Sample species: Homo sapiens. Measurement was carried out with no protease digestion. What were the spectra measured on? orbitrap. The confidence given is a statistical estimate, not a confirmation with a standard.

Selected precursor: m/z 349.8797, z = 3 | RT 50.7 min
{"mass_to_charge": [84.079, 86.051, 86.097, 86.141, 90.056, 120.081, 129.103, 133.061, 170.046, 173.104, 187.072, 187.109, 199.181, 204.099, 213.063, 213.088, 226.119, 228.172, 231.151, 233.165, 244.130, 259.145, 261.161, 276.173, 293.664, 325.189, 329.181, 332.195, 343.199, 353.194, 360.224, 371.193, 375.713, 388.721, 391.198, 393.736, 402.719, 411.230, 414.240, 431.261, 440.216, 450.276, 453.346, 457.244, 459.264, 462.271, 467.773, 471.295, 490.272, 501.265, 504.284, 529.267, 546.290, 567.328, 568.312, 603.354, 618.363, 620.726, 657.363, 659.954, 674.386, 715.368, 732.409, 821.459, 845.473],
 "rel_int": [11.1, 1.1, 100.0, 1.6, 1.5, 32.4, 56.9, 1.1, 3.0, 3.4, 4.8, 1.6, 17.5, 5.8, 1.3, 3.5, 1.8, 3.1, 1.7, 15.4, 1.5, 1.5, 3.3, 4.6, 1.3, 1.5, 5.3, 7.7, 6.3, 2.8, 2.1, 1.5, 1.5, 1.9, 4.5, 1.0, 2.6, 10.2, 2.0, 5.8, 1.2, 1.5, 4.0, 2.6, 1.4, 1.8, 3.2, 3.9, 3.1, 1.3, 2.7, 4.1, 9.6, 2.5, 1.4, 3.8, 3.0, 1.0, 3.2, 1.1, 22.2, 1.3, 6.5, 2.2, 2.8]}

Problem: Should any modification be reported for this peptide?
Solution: Nope.

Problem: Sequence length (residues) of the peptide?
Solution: 9 residues in total.

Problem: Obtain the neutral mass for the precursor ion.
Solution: Neutral mass: 1046.617 Da; formula: (m/z − 1.00728) × 3.

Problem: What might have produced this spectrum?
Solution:
#1 LLFKDVKNA: firm

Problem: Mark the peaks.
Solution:
86.097  imm L/I
120.081  imm F
674.386  y6
199.181  a2
233.165  int. LF-CO
411.230  y7++
546.290  y5
332.195  y3
343.199  int. KDV
204.099  y2
431.261  y4
329.181  y6-NH3++
187.072  y2-NH3
276.173  int. FK
391.198  int. FKD
529.267  y5-NH3
471.295  int. KDVK
261.161  int. LF
467.773  y8++
657.363  y6-NH3
228.172  int. VK
490.272  int. FKDV
504.284  int. LFKD
457.244  int. DVKN
402.719  y7-NH3++
821.459  y7
414.240  y4-NH3
244.130  int. KD
90.056  y1
459.264  y8-NH3++

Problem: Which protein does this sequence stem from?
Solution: EKC/KEOPS complex subunit TPRKB (TPRKB, Q9Y3C4), residues 18 to 26.

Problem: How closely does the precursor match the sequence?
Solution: The computed m/z is 349.8781; the error is therefore +4.6 ppm.